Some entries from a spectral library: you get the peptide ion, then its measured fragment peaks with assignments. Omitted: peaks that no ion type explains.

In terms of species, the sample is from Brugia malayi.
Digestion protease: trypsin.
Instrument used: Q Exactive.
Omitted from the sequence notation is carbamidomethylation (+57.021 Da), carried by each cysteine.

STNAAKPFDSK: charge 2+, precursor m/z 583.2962
[120.080, 19] <imm F>
[129.102, 96] <y1-H2O>
[130.086, 24] <y1-NH3>
[143.081, 27] <int. AA>
[147.112, 26] <y1>
[158.092, 18] <int. NA-CO>
[161.091, 28] <a2>
[171.076, 24] <b2-H2O>
[186.087, 15] <int. NA>
[189.086, 25] <b2>
[198.086, 7] <int. TN-H2O>
[200.138, 8] <int. AK>
[216.097, 15] <int. TN>
[216.133, 10] <y2-H2O>
[217.133, 20] <int. PF-CO>
[234.144, 100] <y2>
[245.127, 9] <int. PF>
[257.123, 9] <int. NAA>
[285.118, 10] <b3-H2O>
[303.128, 17] <b3>
[331.160, 5] <y3-H2O>
[349.170, 18] <y3>
[356.155, 6] <b4-H2O>
[360.154, 34] <int. PFD>
[374.165, 21] <b4>
[428.176, 6] <b5-NH3>
[445.202, 9] <b5>
[447.185, 10] <int. PFDS>
[488.247, 8] <int. KPFD>
[489.254, 23] <y9^2+>
[496.238, 11] <y4>
[539.776, 11] <y10^2+>
[574.289, 14] <p-H2O^2+>
[575.280, 19] <y5-H2O>
[593.290, 72] <y5>
[703.372, 6] <y6-H2O>
[721.385, 18] <y6>
[774.418, 4] <y7-H2O>
[792.421, 19] <y7>
[863.458, 16] <y8>
[932.443, 32] <b9>
[977.503, 16] <y9>
[1019.478, 4] <b10>
Reliability: secure

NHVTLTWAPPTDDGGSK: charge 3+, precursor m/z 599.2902
[110.071, 44] <imm H>
[129.102, 38] <y1-H2O>
[130.086, 7] <y1-NH3>
[147.112, 14] <y1>
[159.091, 64] <imm W>
[171.112, 6] <int. PT-CO>
[183.113, 4] <int. VT-H2O>
[199.107, 5] <int. PT>
[201.123, 4] <int. VT>
[216.133, 4] <y2-H2O>
[217.082, 4] <int. TD>
[234.144, 11] <y2>
[235.082, 15] <b2-NH3>
[237.134, 4] <int. HV>
[252.108, 46] <b2>
[314.133, 4] <int. PTD>
[333.166, 4] <b3-H2O>
[334.151, 4] <b3-NH3>
[348.186, 24] <y4>
[351.176, 22] <b3>
[388.673, 12] <y8^2+>
[417.716, 4] <b7-H2O^2+>
[426.720, 5] <b7^2+>
[429.160, 5] <int. PTDD>
[434.214, 8] <b4-H2O>
[437.200, 100] <y9^2+>
[452.224, 11] <b4>
[463.214, 10] <y5>
[526.213, 7] <int. PPTDD>
[547.297, 7] <b5-H2O>
[565.309, 6] <b5>
[578.240, 6] <y6>
[648.344, 17] <b6-H2O>
[666.356, 15] <b6>
[679.287, 9] <y7>
[776.339, 46] <y8>
[834.427, 8] <b7-H2O>
[852.436, 7] <b7>
[855.378, 5] <y9-H2O>
[873.392, 57] <y9>
[905.459, 5] <b8-H2O>
[923.472, 16] <b8>
Reliability: secure

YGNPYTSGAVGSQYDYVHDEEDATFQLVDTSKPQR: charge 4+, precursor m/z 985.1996
[101.071, 19] <imm Q>
[110.071, 34] <imm H>
[120.081, 75] <imm F>
[136.075, 100] <imm Y>
[175.119, 16] <y1>
[216.098, 14] <int. SQ>
[216.134, 10] <int. SK>
[221.092, 15] <b2>
[226.118, 10] <int. PQ>
[233.127, 39] <int. PY-CO>
[253.092, 12] <int. HD>
[261.123, 21] <int. PY>
[276.134, 14] <int. FQ>
[335.133, 32] <b3>
[344.160, 13] <int. PYT-H2O>
[362.171, 17] <int. PYT>
[372.186, 9] <int. VGSQ>
[383.203, 11] <y3-NH3>
[400.230, 25] <y3>
[578.222, 11] <b5-NH3>
[615.355, 20] <y5>
[696.296, 12] <b6>
[716.401, 35] <y6>
[831.427, 41] <y7>
[901.665, 40] <y32^4+>
[901.917, 49] <y32^4+ M+1>
[902.166, 63] <y32^4+ M+2>
[930.174, 11] <y33^4+>
[930.421, 10] <y33^4+ M+1>
[930.506, 29] <y8>
[930.678, 15] <y33^4+ M+2>
[930.928, 22] <y33^4+ M+3>
[976.774, 10] <y25^3+>
[980.942, 9] <p-NH3^4+>
[981.192, 30] <p-NH3^4+ M+1>
[981.445, 34] <y17-NH3^2+>
[1009.801, 14] <y26^3+>
[1043.582, 15] <y9>
[1052.491, 22] <y28^3+>
[1058.498, 15] <y18^2+>
[1081.493, 13] <y29^3+>
[1115.173, 9] <y30^3+>
[1169.528, 10] <y31^3+>
[1201.886, 18] <y32^3+>
[1202.219, 44] <y32^3+ M+1>
[1318.706, 9] <y11>
Reliability: secure